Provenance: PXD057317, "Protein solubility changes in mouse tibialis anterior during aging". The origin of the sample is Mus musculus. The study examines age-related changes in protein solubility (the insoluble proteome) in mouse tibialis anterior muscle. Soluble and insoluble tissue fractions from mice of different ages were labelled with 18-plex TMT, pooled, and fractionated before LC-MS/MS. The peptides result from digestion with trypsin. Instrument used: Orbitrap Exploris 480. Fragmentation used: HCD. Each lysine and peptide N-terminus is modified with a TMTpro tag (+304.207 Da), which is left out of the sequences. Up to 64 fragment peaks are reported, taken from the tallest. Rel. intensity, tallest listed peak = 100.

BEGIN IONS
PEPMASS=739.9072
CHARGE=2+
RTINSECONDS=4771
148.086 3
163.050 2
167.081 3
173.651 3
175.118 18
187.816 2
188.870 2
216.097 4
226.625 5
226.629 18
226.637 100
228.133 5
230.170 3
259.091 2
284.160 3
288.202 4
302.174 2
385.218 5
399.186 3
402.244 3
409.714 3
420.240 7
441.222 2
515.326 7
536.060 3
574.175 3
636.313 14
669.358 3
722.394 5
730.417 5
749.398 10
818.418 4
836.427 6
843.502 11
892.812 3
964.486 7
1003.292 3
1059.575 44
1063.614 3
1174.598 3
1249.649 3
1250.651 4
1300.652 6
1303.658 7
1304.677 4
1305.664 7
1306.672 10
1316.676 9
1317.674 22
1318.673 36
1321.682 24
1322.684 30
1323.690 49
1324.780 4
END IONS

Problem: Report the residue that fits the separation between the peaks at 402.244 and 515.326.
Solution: gap=113.082; residue=leucine or isoleucine (L/I); residue mass=113.084

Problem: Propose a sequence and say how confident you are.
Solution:
* DSELSQLNLR | very strong

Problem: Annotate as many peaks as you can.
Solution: y1+ = 175.118, y2+ = 288.202, y3-NH3+ = 385.218, y3+ = 402.244, b1+ = 420.240, y4+ = 515.326, b3+ = 636.313, y6+ = 730.417, b4+ = 749.398, b5-H2O+ = 818.418, b5+ = 836.427, y7+ = 843.502, b6+ = 964.486, y9+ = 1059.575

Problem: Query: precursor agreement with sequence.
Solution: -4.2 ppm, based on a calculated m/z of 739.9103.

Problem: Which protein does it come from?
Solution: Myosin-7B (Myh7b, A2AQP0), residues 1091 to 1100.

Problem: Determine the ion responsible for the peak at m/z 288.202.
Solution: m/z 288.202 corresponds to y2+, i.e. the last 2 residues (LR), charge 1+.

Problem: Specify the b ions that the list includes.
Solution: b1, b3, b4, b5 and b6.